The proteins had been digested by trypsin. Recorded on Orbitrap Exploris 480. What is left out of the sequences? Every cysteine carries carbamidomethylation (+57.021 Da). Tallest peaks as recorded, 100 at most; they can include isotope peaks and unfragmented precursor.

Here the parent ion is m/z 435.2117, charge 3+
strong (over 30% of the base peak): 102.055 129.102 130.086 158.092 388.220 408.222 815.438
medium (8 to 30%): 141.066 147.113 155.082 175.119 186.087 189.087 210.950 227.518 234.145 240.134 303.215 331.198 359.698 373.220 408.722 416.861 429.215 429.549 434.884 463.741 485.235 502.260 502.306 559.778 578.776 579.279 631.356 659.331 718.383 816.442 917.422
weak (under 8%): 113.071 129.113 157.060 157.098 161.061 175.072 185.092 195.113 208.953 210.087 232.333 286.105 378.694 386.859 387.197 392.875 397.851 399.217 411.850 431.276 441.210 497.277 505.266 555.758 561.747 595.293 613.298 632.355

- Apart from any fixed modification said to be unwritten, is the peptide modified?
  No, there is none to report.

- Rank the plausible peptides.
  NASSEPSEAQKR - 0.99

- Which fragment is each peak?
  - imm E, 102.055
- imm R, 129.113
- internal SS-H2O, 157.060
- internal PS-CO, 157.098
- a2, 158.092
- internal SS, 175.072
- y1, 175.119
- internal PS, 185.092
- b2, 186.087
- y2, 303.215
- y6(2+), 359.698
- y7-H2O(2+), 399.217
- y7(2+), 408.222
- y7(2+) iso1, 408.722
- precursor-H2O(3+), 429.215
- precursor-H2O(3+) iso1, 429.549
- y3, 431.276
- y8-H2O(2+), 463.741
- y4, 502.306
- y10(2+), 559.778
- y11(2+), 595.293
- y5, 631.356
- y5 iso1, 632.355
- y6, 718.383
- y7, 815.438
- y7 iso1, 816.442